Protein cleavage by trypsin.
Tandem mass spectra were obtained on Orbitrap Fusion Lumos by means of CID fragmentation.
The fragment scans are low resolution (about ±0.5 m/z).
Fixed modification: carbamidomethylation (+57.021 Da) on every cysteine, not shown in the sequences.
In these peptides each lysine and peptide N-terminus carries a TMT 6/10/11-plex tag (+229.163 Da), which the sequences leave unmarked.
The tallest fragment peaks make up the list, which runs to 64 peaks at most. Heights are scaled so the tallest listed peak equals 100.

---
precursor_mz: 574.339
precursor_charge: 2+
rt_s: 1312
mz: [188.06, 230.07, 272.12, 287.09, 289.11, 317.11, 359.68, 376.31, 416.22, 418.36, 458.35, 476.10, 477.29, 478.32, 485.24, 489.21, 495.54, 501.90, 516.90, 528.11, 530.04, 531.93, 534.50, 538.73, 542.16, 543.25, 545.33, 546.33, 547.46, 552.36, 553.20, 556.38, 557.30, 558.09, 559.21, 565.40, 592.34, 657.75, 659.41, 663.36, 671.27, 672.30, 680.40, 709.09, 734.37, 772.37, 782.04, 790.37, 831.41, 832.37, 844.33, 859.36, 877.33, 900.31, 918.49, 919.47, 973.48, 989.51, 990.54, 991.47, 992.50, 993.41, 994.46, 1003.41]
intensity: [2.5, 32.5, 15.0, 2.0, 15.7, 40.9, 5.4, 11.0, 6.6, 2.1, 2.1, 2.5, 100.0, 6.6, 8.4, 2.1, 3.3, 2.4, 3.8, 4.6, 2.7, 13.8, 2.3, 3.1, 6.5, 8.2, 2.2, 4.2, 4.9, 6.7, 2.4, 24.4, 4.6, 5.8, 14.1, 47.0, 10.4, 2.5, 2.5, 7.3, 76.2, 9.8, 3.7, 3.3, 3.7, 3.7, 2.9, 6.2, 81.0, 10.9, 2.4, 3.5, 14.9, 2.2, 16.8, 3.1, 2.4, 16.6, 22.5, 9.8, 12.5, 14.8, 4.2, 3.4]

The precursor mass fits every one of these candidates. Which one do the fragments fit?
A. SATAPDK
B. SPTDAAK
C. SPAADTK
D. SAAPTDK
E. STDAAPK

C (SPAADTK). Matches (b and y ions) = 8 for A, 6 for B, 12 for C, 8 for D and 6 for E.

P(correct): 0.99
Interpreted peaks:
- 376.31: y1
- 477.29: y2
- 592.34: y3
- 663.36: y4
- 734.37: y5
- 831.41: y6
- 416.22: y6 2+
- 317.11: b1
- 485.24: b3
- 556.38: b4
- 671.27: b5
- 772.37: b6
- 289.11: a1
- 565.40: prec-H2O 2+
- 478.32: y2 isotope
- 557.30: b4 isotope
- 672.30: b5 isotope
- 832.37: y6 isotope